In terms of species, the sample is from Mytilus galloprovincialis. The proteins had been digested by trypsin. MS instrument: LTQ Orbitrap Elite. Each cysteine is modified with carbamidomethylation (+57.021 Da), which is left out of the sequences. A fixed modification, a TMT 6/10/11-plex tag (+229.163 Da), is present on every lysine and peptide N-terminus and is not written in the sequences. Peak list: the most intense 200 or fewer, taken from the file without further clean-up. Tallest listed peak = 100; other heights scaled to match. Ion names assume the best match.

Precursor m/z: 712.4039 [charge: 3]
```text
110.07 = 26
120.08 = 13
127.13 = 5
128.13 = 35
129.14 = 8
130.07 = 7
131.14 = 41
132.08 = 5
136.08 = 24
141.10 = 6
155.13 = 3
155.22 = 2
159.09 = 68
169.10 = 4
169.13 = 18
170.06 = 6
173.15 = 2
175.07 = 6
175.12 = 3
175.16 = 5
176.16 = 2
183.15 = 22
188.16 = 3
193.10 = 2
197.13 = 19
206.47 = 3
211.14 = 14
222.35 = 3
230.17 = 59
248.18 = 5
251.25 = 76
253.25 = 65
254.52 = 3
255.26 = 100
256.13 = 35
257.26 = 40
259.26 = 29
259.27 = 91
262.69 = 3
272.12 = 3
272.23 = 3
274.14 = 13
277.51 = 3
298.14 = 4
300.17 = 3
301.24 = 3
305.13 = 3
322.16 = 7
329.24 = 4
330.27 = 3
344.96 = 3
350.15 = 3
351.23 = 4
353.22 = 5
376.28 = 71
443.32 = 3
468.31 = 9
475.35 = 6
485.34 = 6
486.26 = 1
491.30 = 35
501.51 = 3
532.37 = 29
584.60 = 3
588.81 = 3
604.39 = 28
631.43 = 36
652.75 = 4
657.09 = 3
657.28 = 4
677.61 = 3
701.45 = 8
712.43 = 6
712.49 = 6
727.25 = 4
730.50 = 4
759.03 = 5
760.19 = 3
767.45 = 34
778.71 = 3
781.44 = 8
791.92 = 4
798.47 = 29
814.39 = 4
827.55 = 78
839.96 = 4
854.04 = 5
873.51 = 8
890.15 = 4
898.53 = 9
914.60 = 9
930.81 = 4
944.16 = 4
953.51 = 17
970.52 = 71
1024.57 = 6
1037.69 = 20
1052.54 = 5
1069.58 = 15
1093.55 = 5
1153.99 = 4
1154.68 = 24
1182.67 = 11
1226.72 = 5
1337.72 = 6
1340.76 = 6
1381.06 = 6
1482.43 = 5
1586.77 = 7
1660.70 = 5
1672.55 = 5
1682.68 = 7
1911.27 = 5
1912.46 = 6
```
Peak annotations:
127.13 → reporter ion
128.13 → reporter ion
129.14 → reporter ion
131.14 → reporter ion
136.08 → Imm-Y
159.09 → Imm-W
230.17 → tag ion
272.12 → int. GDV
301.24 → a1
329.24 → b1
376.28 → y1
468.31 → b2-NH3
485.34 → b2
491.30 → y2
604.39 → y3
767.45 → y4
781.44 → b5-NH3
798.47 → b5
970.52 → b7
1069.58 → b8
1154.68 → a9
1182.67 → b9
1337.72 → y9
Peptide matches:
  VRPTN[Deamidated]GDVIWYLDK - fairly confident
PTMs: deamidation on N5; Chemical formula: C93[13C]8H157N21[15N]2O27; Calculated mass: 2134.1828 Da; Intensity explained: 36%; Organism: Mytilus galloprovincialis; Measured neutral mass: 2134.190 Da